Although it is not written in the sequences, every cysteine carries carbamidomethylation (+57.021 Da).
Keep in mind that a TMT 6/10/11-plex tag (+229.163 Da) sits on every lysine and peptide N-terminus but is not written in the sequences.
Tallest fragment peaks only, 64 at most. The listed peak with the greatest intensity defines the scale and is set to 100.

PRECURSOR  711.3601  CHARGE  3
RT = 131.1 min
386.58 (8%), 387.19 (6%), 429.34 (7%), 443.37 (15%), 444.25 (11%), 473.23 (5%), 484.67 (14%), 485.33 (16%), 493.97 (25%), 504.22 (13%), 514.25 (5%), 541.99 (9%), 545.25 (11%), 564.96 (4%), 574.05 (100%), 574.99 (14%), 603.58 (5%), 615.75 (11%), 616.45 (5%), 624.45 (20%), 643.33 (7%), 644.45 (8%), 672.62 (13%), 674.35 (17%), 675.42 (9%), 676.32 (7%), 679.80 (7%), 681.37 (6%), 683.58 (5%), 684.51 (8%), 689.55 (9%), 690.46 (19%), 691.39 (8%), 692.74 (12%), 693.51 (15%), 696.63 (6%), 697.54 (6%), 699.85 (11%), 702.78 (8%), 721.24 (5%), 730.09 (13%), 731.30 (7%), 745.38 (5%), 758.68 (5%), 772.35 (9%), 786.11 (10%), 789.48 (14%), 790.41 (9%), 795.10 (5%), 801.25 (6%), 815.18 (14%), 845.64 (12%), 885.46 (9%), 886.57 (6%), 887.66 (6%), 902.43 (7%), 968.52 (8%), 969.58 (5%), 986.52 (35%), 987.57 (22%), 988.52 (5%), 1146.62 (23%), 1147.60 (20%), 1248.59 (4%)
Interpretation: FHEEITPM(+15.99)LDGITNNR [firm]
Modified residues: oxidation on M8 | Elemental formula: C89[13C]4H147N24[15N]O30S | Calculated mass: 2131.0571 Da | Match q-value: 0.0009 | Protein's organism: Mus musculus | Neutral mass: 2131.058 Da
Marked peaks:
386.58 (8%) = unassigned, 387.19 (6%) = unassigned, 429.34 (7%) = unassigned, 443.37 (15%) = b5++ or y8-NH3++, 444.25 (11%) = unassigned, 473.23 (5%) = unassigned, 484.67 (14%) = unassigned, 485.33 (16%) = unassigned, 493.97 (25%) = b6++, 504.22 (13%) = y4, 514.25 (5%) = b2, 541.99 (9%) = unassigned, 545.25 (11%) = unassigned, 564.96 (4%) = unassigned, 574.05 (100%) = y10++, 574.99 (14%) = unassigned, 603.58 (5%) = unassigned, 615.75 (11%) = unassigned, 616.45 (5%) = unassigned, 624.45 (20%) = y11++, 643.33 (7%) = b3, 644.45 (8%) = unassigned, 672.62 (13%) = b9++, 674.35 (17%) = y6, 675.42 (9%) = y6 M+1, 676.32 (7%) = unassigned, 679.80 (7%) = unassigned, 681.37 (6%) = unassigned, 683.58 (5%) = unassigned, 684.51 (8%) = unassigned, 689.55 (9%) = unassigned, 690.46 (19%) = unassigned, 691.39 (8%) = unassigned, 692.74 (12%) = unassigned, 693.51 (15%) = unassigned, 696.63 (6%) = unassigned, 697.54 (6%) = unassigned, 699.85 (11%) = unassigned, 702.78 (8%) = unassigned, 721.24 (5%) = unassigned, 730.09 (13%) = b10++, 731.30 (7%) = unassigned, 745.38 (5%) = y13++, 758.68 (5%) = unassigned, 772.35 (9%) = b4, 786.11 (10%) = unassigned, 789.48 (14%) = y7, 790.41 (9%) = y7 M+1, 795.10 (5%) = unassigned, 801.25 (6%) = unassigned, 815.18 (14%) = b12++, 845.64 (12%) = unassigned, 885.46 (9%) = b5, 886.57 (6%) = b5 M+1, 887.66 (6%) = unassigned, 902.43 (7%) = y8, 968.52 (8%) = b6-H2O, 969.58 (5%) = b6-H2O M+1, 986.52 (35%) = b6, 987.57 (22%) = b6 M+1, 988.52 (5%) = unassigned, 1146.62 (23%) = y10, 1147.60 (20%) = y10 M+1, 1248.59 (4%) = unassigned

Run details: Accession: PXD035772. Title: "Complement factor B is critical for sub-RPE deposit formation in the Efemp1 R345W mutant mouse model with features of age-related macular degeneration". The sample is from Mus musculus. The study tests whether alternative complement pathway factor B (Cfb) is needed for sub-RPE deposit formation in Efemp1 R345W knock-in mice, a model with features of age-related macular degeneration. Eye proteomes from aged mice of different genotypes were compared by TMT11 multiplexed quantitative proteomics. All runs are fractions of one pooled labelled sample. The digest was prepared with trypsin. Fragment spectra were generated by CID and measured on Orbitrap Fusion Lumos. Expect fragment mass errors of up to 0.5 m/z.